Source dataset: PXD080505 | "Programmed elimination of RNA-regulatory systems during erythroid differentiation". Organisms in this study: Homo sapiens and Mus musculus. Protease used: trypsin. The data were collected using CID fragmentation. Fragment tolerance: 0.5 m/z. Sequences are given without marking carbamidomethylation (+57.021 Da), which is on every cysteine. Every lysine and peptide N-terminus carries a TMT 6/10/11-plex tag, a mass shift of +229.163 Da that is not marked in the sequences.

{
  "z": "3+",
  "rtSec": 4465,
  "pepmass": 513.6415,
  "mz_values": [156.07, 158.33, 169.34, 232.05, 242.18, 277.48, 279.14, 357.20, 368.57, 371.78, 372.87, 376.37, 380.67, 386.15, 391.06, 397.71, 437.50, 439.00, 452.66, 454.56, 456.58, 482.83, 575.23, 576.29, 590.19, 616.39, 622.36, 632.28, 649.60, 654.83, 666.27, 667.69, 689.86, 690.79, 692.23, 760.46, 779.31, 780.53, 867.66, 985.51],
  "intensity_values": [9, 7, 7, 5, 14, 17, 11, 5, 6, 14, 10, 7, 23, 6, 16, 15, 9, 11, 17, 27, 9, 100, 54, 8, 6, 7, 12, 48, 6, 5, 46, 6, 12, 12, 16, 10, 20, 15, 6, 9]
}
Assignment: LIPLLQGPSDTR - 0.99
Modifications: only the fixed ones
Formula: C66[13C]4H120N17[15N]O20
Calculated mass: 1537.9031 Da
Cleavages seen: 5 of 11
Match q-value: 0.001
Peak annotations:
  371.78 y7-18(2+)
  380.67 y7(2+)
  391.06 y3
  437.50 y8(2+)
  454.56 b6(2+)
  482.83 b7(2+)
  575.23 y5
  576.29 y5 13C
  632.28 y6 or b10(2+)
  666.27 b4
  760.46 y7
  779.31 b5